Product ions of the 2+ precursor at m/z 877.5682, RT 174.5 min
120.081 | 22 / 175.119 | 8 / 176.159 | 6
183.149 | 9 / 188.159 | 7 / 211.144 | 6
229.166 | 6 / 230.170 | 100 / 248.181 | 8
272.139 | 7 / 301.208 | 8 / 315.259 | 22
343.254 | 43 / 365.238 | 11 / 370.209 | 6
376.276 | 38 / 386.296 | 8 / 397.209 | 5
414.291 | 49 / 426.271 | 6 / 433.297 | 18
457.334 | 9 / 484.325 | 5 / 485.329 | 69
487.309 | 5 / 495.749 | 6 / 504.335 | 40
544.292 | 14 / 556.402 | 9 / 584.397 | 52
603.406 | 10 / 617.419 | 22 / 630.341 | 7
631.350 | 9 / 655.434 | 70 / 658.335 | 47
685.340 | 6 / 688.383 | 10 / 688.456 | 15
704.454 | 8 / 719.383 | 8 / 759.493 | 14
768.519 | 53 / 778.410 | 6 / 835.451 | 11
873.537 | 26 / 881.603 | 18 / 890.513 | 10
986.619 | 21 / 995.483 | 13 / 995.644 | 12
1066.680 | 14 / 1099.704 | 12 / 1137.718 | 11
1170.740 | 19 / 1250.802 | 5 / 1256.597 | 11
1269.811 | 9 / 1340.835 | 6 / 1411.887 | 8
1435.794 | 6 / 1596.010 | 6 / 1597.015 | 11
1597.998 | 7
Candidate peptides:
1. [+229.1629]-LAAVALINAAIQK[+229.1629] 99%
Monoisotopic mass: 1753.1231 Da | Bond coverage: 12 of 12 | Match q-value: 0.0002 | Order not fixed by the main ion series: none
Peak identities: 230.170 cleaved tag, 315.259 a1, 343.254 b1, 370.209 int(INAA), 376.276 y1, 386.296 a2, 414.291 b2, 457.334 a3, 485.329 b3, 487.309 y2-NH3, 504.335 y2, 556.402 a4, 584.397 b4, 617.419 y3, 655.434 b5, 688.456 y4, 759.493 y5, 768.519 b6, 873.537 y6, 881.603 b7, 986.619 y7, 995.644 b8, 1066.680 b9, 1099.704 y8, 1137.718 b10, 1170.740 y9, 1250.802 b11, 1269.811 y10, 1340.835 y11, 1411.887 y12

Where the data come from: Taxonomy: Homo sapiens. The sample: material: lung tissue; clinical group: never-smoker lung adenocarcinoma without EGFR or ALK alteration; extract: tryptic peptides, high-pH reversed-phase fraction, global proteome; fraction: 19. The proteins were cleaved with trypsin. MS/MS on Q Exactive, fragmentation by HCD.